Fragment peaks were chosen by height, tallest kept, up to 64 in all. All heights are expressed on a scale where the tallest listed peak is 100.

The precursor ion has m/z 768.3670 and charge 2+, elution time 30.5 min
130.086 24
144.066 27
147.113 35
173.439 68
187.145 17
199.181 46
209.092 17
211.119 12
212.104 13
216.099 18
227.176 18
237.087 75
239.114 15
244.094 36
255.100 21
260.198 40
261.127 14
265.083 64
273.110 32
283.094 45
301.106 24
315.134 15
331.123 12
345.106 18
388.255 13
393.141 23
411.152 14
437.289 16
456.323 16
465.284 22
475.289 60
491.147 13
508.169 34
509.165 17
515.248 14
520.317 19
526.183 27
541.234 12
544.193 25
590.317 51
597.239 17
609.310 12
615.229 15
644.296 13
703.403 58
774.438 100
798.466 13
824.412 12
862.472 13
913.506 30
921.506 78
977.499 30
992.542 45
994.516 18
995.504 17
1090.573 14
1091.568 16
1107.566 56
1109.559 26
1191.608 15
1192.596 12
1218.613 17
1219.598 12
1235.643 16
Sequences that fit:
  (+42.01)-EEQDAFALDSQLK | medium
Measured neutral mass: 1534.719 Da
Identified fragments:
- 774.438: y7
- 921.506: y8
- 475.289: y4
- 703.403: y6
- 1107.566: y10
- 590.317: y5
- 283.094: b2-H2O
- 992.542: y9
- 260.198: y2
- 244.094: internal QD
- 147.113: y1
- 273.110: a2
- 144.066: a1
- 526.183: b4-H2O
- 544.193: b4
- 301.106: b2
- 130.086: y1-NH3
- 216.099: internal SQ
- 1218.613: y11-NH3
- 1235.643: y11
- 615.229: b5
- 315.134: internal QDA
- 411.152: b3-H2O
- 388.255: y3
- 331.123: internal DSQ
- 609.310: y11-H2O++

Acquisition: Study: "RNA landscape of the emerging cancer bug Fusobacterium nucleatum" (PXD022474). This one is from Fusobacterium nucleatum subsp. nucleatum ATCC 23726. Recorded for this sample: strain: ATCC 23726. The protein sample was treated with trypsin for digestion. Fragmentation: HCD; instrument: Orbitrap Fusion.